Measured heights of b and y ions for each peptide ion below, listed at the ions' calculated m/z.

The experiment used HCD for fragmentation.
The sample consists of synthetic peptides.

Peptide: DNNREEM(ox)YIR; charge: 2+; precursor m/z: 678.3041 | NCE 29
175.119,0.260(y1) 230.077,0.020(b2) 288.203,0.020(y2)
451.266,0.020(y3) 453.175,0.050(b7^2) 500.221,0.020(b4)
534.706,0.020(b8^2) 598.302,0.080(y4) 620.791,1.000(y9^2)
727.344,0.060(y5) 758.306,0.140(b6) 856.387,0.070(y6)
905.342,0.090(b7) 1068.405,0.070(b8) 1181.489,0.100(b9)

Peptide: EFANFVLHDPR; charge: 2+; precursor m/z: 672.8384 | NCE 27
175.119,0.030(y1) 272.172,1.000(y2) 277.118,0.020(b2)
387.199,0.020(y3) 462.198,0.020(b4) 524.258,0.040(y4)
534.783,0.020(y9^2) 608.317,0.010(y10^2) 609.267,0.030(b5)
637.342,0.070(y5) 708.335,0.020(b6) 736.410,0.060(y6)
821.419,0.010(b7) 883.478,0.040(y7) 958.478,0.030(b8)
997.521,0.030(y8) 1068.558,0.030(y9) 1073.505,0.360(b9)

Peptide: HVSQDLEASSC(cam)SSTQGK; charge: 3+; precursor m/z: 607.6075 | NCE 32
147.113,0.060(y1) 204.134,0.260(y2) 237.135,0.110(b2)
284.130,0.060(b5^2) 324.167,0.010(b3) 332.193,0.050(y3)
340.672,0.050(b6^2) 384.171,0.040(y7^2) 405.193,0.080(b7^2)
433.241,0.050(y4) 440.712,0.060(b8^2) 452.225,0.050(b4)
484.228,0.020(b9^2) 520.273,0.090(y5) 567.252,0.470(b5)
607.305,1.000(y6) 680.336,0.250(b6) 767.335,0.210(y7)
809.379,0.300(b7) 854.367,0.180(y8) 880.416,0.090(b8)
941.399,0.210(y9) 967.448,0.020(b9) 1012.436,0.120(y10)
1141.479,0.050(y11)

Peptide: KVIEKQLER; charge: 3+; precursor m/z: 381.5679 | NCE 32
175.119,1.000(y1) 209.126,0.027(y3^2) 228.171,0.027(b2)
304.162,0.411(y2) 337.203,0.137(y5^2) 341.255,0.055(b3)
401.725,0.055(y6^2) 417.246,0.987(y3) 458.267,0.164(y7^2)
470.297,0.041(b4) 507.801,0.082(y8^2) 545.304,0.712(y4)
673.399,0.507(y5) 802.442,0.712(y6) 915.526,0.055(y7)